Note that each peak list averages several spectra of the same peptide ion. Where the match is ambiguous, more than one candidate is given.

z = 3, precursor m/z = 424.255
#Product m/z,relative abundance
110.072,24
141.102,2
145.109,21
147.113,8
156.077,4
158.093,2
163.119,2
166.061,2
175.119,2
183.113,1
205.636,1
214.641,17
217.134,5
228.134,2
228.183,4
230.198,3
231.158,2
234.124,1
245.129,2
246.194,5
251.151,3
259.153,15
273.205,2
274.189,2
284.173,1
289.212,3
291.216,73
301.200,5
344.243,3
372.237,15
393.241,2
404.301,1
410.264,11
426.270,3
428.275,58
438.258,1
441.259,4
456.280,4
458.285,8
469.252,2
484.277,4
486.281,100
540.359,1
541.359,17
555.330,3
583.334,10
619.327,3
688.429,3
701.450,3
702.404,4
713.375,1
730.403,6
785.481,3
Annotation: 291.216: y1 +K[iTRAQ4plex]; 428.275: y2 +H; 214.641: y2++; 541.359: y3 +I; 688.429: y4 +F; 785.481: y5 +P; 393.241: y5++; 259.153: b1 +[iTRAQ4plex]-N; 372.237: b2 +I; 486.281: b3 +N; 583.334: b4 +P; 730.403: b5 +F; 273.205: y1-H2O; 274.189: y1-NH3; 410.264: y2-H2O; 469.252: b3-NH3; 713.375: b5-NH3; 231.158: a1; 344.243: a2; 458.285: a3; 702.404: a5; 217.134: internal PF-CO; 228.134: internal IN; 245.129: internal PF; 251.151: internal IH; 110.072: immonium H; 145.109: tag ion
Candidate: [iTRAQ4plex]-NINPFIHK[iTRAQ4plex]
Match probability: 0.99
Competing matches: none in contention
Modifications: an iTRAQ 4-plex tag on the N-terminus and an iTRAQ 4-plex tag on K8
Formula: C54[13C]6H95N15[15N]2O13
Share of listed intensity explained: 85%
Bond coverage: 7 of 7
Order not shown by the fragments: none

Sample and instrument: This sample is of Plasmodium falciparum origin. Fragmented using HCD.